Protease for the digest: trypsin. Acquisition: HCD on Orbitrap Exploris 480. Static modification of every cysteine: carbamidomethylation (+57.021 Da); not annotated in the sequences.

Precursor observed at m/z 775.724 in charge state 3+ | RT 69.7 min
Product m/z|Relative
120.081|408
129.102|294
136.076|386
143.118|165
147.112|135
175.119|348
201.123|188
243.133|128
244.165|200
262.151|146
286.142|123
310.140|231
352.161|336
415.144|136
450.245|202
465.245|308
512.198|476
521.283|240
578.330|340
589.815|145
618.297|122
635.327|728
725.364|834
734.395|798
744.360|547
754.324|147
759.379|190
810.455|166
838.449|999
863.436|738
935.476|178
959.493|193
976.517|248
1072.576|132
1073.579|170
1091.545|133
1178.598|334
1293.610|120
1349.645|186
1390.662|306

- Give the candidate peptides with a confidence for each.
    DVHLLM(ox)LPPDSDLEVNAFQR	0.99

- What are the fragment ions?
  - imm F, 120.081
- y1, 175.119
- internal LE, 243.133
- internal PPD, 310.140
- b3, 352.161
- internal PDSD, 415.144
- y3, 450.245
- b4, 465.245
- internal PPDSD, 512.198
- y4, 521.283
- b5, 578.330
- y5-NH3, 618.297
- y5, 635.327
- b6, 725.364
- y6, 734.395
- y13(2+), 744.360
- a7, 810.455
- b7, 838.449
- y7, 863.436
- y8-NH3, 959.493
- y8, 976.517
- y9, 1091.545
- y11, 1293.610
- b12, 1349.645
- y12, 1390.662

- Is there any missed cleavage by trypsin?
  It has none.

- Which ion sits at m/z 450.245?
  The ion at m/z 450.245 is y3, corresponding to the last 3 residues (FQR), charge 1+.

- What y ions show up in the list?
  y1, y3, y4, y5, y6, y7, y8, y9, y11, y12 and y13.

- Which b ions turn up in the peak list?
  b3, b4, b5, b6, b7 and b12.